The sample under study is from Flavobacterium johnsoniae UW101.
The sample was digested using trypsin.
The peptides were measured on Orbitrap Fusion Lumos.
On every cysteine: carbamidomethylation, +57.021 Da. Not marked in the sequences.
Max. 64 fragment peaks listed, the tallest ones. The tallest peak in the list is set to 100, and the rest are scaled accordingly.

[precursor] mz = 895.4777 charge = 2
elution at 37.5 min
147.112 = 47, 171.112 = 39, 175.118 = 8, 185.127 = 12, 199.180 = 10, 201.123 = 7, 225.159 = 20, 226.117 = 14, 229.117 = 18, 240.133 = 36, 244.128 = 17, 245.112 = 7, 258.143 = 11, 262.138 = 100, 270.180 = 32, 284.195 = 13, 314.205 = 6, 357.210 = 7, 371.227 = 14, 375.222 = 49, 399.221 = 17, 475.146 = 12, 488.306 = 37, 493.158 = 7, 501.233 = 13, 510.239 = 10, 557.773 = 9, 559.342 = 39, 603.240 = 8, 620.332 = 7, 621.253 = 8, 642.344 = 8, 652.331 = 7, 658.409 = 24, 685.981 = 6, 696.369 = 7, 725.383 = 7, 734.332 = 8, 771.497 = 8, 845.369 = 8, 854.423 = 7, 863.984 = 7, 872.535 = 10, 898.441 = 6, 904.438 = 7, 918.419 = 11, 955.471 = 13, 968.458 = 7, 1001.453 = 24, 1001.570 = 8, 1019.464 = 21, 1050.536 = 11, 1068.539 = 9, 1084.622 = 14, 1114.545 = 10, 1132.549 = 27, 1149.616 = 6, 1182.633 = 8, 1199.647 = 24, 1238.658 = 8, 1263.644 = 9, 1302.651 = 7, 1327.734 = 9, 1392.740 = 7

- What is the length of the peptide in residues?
  16 residues.

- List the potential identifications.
  GLVEKDM(+15.99)ETIVALIDK
Estimated probability: 0.99
Competing matches: none close

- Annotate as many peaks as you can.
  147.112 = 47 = y1, 171.112 = 39 = b2, 175.118 = 8 = ?, 185.127 = 12 = internal-AL, 199.180 = 10 = ?, 201.123 = 7 = internal-VE-CO, 225.159 = 20 = ?, 226.117 = 14 = ?, 229.117 = 18 = internal-VE, 240.133 = 36 = internal-EK-H2O, 244.128 = 17 = y2-H2O, 245.112 = 7 = y2-NH3, 258.143 = 11 = internal-EK, 262.138 = 100 = y2, 270.180 = 32 = b3, 284.195 = 13 = internal-IVA, 314.205 = 6 = internal-TIV, 357.210 = 7 = y3-H2O, 371.227 = 14 = a4, 375.222 = 49 = y3, 399.221 = 17 = b4, 475.146 = 12 = ?, 488.306 = 37 = y4, 493.158 = 7 = internal-DM(+15.99)ET, 501.233 = 13 = b9-H2O^2, 510.239 = 10 = b9^2, 557.773 = 9 = b10-H2O^2, 559.342 = 39 = y5, 603.240 = 8 = ?, 620.332 = 7 = ?, 621.253 = 8 = ?, 642.344 = 8 = b6, 652.331 = 7 = ?, 658.409 = 24 = y6, 685.981 = 6 = ?, 696.369 = 7 = y12^2, 725.383 = 7 = b7-CH4SO, 734.332 = 8 = ?, 771.497 = 8 = y7, 845.369 = 8 = ?, 854.423 = 7 = b8-CH4SO, 863.984 = 7 = ?, 872.535 = 10 = y8, 898.441 = 6 = ?, 904.438 = 7 = ?, 918.419 = 11 = b8, 955.471 = 13 = b9-CH4SO, 968.458 = 7 = ?, 1001.453 = 24 = b9-H2O, 1001.570 = 8 = ?, 1019.464 = 21 = b9, 1050.536 = 11 = ?, 1068.539 = 9 = ?, 1084.622 = 14 = y10-CH4SO, 1114.545 = 10 = b10-H2O, 1132.549 = 27 = b10, 1149.616 = 6 = ?, 1182.633 = 8 = ?, 1199.647 = 24 = y11-CH4SO, 1238.658 = 8 = b12-CH4SO, 1263.644 = 9 = y11, 1302.651 = 7 = b12, 1327.734 = 9 = y12-CH4SO, 1392.740 = 7 = ?